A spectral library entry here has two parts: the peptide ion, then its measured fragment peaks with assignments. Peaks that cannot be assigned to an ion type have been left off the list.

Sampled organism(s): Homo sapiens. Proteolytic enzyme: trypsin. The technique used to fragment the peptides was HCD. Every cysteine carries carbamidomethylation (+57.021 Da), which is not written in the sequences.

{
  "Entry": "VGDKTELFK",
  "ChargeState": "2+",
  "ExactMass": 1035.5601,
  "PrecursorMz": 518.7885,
  "productMz": [72.0815, 84.0450, 84.0815, 86.0971, 101.1078, 120.0812, 129.1025, 130.0865, 147.1130, 157.0974, 231.0978, 244.1297, 272.1248, 276.1707, 294.1817, 301.1520, 344.1813, 372.2015, 374.7159, 383.2297, 400.2183, 407.2648, 431.7383, 440.7423, 460.2498, 469.2537, 491.2544, 501.2650, 509.7847, 536.3068, 619.3455, 630.3099, 637.3558, 715.3953, 725.3849, 743.3928, 765.4494, 862.4642, 880.4797, 890.4579, 919.4927, 937.5010],
  "RelativeIntensity": [100, 3, 55, 20, 3, 45, 91, 42, 67, 15, 5, 7, 7, 6, 29, 3, 7, 3, 4, 13, 3, 11, 2, 13, 7, 64, 2, 6, 6, 6, 4, 8, 23, 3, 3, 19, 9, 2, 8, 9, 2, 21],
  "annotation": ["immonium V", "immonium E-H2O", "immonium K-NH3", "immonium L/I", "immonium K", "immonium F", "a2", "y1-NH3", "y1", "b2", "internal TE", "a3", "b3", "y2-H2O", "y2", "internal GDK", "internal TEL", "b7²⁺", "y6-NH3²⁺", "y6²⁺", "b4", "y3", "y7-H2O²⁺", "y7²⁺", "y8-H2O²⁺", "y8²⁺", "internal TELF", "b5", "prec-H2O²⁺", "y4", "y5-H2O", "b6", "y5", "a7", "b7-H2O", "b7", "y6", "y7-H2O", "y7", "b8", "y8-H2O", "y8"]
}
Confidence in the match: near certain

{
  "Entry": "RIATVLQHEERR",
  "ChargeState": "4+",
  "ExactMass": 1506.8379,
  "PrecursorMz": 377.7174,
  "productMz": [110.0725, 112.0877, 157.1093, 175.1202, 242.1994, 249.0992, 267.1109, 270.1943, 313.2374, 331.2225, 341.2324, 363.6881, 396.1537, 414.2828, 418.7141, 419.2071, 424.2693, 442.2810, 460.2664, 484.2625, 513.3551, 523.3372, 533.7967, 541.3498, 572.2819, 654.4299],
  "RelativeIntensity": [31, 12, 18, 90, 20, 28, 11, 30, 15, 34, 42, 17, 5, 24, 6, 24, 73, 100, 14, 33, 52, 15, 10, 74, 12, 6],
  "annotation": ["immonium H", "immonium R-NH3", "y1-H2O", "y1", "a2", "internal HE-H2O", "internal HE", "b2", "a3", "y2", "b3", "y5²⁺", "internal HEE", "a4", "y6-H2O²⁺", "y6-NH3²⁺", "b4-H2O", "b4", "y3", "y7²⁺", "a5", "b5-H2O", "y8²⁺", "b5", "y4-NH3", "b6"]
}
Confidence in the match: near certain